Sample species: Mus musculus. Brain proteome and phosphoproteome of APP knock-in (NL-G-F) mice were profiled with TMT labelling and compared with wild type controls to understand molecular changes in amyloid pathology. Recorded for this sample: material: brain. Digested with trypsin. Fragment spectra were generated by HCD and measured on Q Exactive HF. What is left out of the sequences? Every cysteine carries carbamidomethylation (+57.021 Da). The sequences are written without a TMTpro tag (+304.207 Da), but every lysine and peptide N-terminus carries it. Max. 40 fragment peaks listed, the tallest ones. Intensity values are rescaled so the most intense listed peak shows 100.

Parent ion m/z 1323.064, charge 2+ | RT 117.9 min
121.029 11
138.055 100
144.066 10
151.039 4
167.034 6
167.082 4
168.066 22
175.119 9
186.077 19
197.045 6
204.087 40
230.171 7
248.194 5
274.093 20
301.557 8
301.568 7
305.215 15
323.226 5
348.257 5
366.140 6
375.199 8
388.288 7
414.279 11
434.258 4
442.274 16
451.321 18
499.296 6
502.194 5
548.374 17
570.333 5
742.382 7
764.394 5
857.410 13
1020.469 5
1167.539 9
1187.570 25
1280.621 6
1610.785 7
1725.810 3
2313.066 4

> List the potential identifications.
HGAGDDY(+79.97)FIPS(+79.97)QEFLEAER
Assignment confidence: 99%

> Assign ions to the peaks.
175.119: y1
305.215: whole tag
375.199: y3
414.279: a1
442.274: b1
499.296: b2
570.333: b3
742.382: b5
764.394: y6
857.410: b6
1187.570: y10-H3PO4